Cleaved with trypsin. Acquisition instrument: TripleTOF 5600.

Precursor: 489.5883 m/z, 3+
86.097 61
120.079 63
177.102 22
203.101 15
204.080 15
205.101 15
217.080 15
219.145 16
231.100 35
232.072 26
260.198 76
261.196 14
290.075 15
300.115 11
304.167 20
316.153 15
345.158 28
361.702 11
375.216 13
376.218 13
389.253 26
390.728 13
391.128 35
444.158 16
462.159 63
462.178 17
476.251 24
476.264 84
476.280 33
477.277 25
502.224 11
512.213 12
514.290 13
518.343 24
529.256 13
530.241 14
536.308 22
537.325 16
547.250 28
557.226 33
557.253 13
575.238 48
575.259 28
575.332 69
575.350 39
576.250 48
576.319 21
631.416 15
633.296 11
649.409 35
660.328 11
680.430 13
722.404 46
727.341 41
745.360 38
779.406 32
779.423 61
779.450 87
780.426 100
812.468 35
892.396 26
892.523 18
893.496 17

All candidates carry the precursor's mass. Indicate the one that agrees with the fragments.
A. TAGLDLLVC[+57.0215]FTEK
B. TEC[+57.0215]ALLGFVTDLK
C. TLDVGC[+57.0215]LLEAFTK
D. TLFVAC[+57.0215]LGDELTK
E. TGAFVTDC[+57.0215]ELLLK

Choice B, TEC[+57.0215]ALLGFVTDLK. Matching the b and y ions to the spectrum gives 0 for A, 12 for B, 0 for C, 0 for D and 2 for E.

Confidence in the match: 0.99
Explained peaks: 476.264 = y4+ | 260.198 = y2+ | 575.332 = y5+ | 120.079 = imm(F) | 462.159 = b4+ | 779.423 = y7+ | 86.097 = imm(L/I) | 722.404 = y6+ | 727.341 = b7-H2O+ | 745.360 = b7+ | 391.128 = b3+ | 231.100 = b2+ | 345.158 = int C[+57.0215]AL | 575.259 = b5+ | 547.250 = a5+ | 232.072 = int C[+57.0215]A | 304.167 = int GFV | 892.523 = y8+ | 444.158 = b4-H2O+ | 203.101 = a2+ | 204.080 = int C[+57.0215]A-CO | 217.080 = int TD | 361.702 = y6++